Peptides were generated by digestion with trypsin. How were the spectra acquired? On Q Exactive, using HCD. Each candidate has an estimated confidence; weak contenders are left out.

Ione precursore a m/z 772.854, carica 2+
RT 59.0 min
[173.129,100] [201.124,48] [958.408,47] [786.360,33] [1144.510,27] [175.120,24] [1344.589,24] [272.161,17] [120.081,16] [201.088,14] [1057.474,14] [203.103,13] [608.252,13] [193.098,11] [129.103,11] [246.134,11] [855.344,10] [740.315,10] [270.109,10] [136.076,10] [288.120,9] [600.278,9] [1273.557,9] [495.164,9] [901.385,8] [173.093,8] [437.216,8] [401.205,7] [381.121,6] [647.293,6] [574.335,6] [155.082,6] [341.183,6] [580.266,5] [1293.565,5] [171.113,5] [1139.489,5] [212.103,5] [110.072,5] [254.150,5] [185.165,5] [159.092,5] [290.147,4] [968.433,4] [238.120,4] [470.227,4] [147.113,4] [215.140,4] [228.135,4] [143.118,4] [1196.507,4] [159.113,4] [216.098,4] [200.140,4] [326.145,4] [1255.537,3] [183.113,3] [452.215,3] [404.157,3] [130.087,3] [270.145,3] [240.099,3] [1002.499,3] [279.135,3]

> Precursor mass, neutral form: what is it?
Computed: 1543.693 Da. Method: (m/z − 1.00728) × 2.

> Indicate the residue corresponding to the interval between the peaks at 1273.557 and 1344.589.
Spacing 71.032 -> alanine (A), residue mass 71.037.

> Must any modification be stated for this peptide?
No, nothing to report.

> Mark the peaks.
y1 175.120
y2 290.147
y3 437.216
y4 600.278
y5 786.360
y6 901.385
y7 958.408
y8 1057.474
y9 1144.510
y10 1273.557
y11 1344.589
b2 201.124
b3 272.161
b4 401.205
y10-H2O 1255.537
b2-H2O 183.113
b3-H2O 254.150
b5-H2O 470.227
a2 173.129
VA-CO internal 143.118
VA internal 171.113
AE-CO internal 173.093
AE internal 201.088
AES-H2O internal 270.109
AES internal 288.120
immonium F 120.081
immonium Y 136.076
immonium W 159.092

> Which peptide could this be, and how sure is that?
TVAESVGDWYFDR
Confidence in the match: 99%

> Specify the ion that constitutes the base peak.
The ion observed at m/z 173.129 is a2. It represents the first 2 residues (TV), charge 1+, minus CO.

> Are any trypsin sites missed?
Count: 0.

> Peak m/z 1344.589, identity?
The peak at m/z 1344.589 is the ion y11, which here means the last 11 residues (AESVGDWYFDR), charge 1+.

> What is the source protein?
Pectin acetylesterase 3 (PAE3, O80731, Arabidopsis thaliana), residues 382 to 394; number of other genes with the same peptide: 2.